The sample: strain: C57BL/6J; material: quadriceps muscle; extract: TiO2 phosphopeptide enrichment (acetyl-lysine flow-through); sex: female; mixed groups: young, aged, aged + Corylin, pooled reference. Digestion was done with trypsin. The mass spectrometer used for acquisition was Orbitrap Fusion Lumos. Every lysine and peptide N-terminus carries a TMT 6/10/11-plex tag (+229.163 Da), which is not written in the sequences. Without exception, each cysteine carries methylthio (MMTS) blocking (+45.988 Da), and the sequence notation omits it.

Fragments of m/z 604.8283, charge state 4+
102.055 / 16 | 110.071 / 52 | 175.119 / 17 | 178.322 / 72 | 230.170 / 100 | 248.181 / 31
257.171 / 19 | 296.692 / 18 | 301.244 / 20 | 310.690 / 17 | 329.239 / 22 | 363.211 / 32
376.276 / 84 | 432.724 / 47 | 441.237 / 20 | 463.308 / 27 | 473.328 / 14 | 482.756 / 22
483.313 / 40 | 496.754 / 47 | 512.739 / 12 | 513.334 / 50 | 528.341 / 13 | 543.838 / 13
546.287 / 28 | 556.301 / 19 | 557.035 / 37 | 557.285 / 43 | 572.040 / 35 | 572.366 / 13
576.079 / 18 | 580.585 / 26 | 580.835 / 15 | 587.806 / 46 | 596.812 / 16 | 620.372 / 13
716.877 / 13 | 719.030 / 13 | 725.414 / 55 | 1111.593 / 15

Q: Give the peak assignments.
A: 376.28 is y1 +K | 513.33 is y2 +H | 257.17 is y2^2 | 725.41 is y4 +PD | 363.21 is y4^2 | 1111.59 is y8 | 556.30 is y8^2 | 329.24 is b1 +V | 483.31 is b3 +PG | 620.37 is b4 +H | 310.69 is b4^2 | 432.72 is b6^2 +ED | 496.75 is b7^2 +Q | 546.29 is b8^2 +V | 596.81 is b9^2 +T | 587.81 is b9-H2O^2 | 301.24 is a1 | 102.06 is immonium E | 110.07 is immonium H | 230.17 is whole tag

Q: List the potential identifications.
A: VPGHEDQVTISGLEPDHK (prob. 99%)

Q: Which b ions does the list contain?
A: b1, b3, b4, b6, b7, b8 and b9.

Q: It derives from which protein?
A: Tenascin XB (Tnxb, A0A5F8MPH8), residues 1641 to 1658 (not unique: other genes encoding it, 1).

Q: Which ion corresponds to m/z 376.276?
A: The ion at m/z 376.276 is y1, corresponding to the last residue (K), charge 1+.